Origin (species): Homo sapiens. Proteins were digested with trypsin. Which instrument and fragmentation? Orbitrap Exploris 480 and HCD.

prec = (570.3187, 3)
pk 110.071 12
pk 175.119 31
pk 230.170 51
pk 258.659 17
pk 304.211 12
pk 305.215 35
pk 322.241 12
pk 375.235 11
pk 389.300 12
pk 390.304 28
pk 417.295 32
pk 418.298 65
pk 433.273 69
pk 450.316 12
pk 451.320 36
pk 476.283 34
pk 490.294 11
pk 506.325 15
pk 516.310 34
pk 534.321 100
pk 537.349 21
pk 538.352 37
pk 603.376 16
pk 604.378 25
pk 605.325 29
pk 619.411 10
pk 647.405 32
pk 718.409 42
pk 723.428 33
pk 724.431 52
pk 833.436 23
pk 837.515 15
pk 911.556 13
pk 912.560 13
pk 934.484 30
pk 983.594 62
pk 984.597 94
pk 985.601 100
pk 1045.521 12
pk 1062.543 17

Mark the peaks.
175.119 [y1 +R], 375.235 [y3 +SI], 476.283 [y4 +T], 605.325 [y5 +E], 718.409 [y6 +L], 833.436 [y7 +D], 934.484 [y8 +T], 1062.543 [y9 +Q], 433.273 [b1 +[TMTpro]-Q], 534.321 [b2 +T], 647.405 [b3 +L], 1045.521 [y9-NH3], 516.310 [b2-H2O], 506.325 [a2], 619.411 [a3], 305.215 [intact tag]

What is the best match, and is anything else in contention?
[TMTpro]-QTLQTDLETSIR 0.99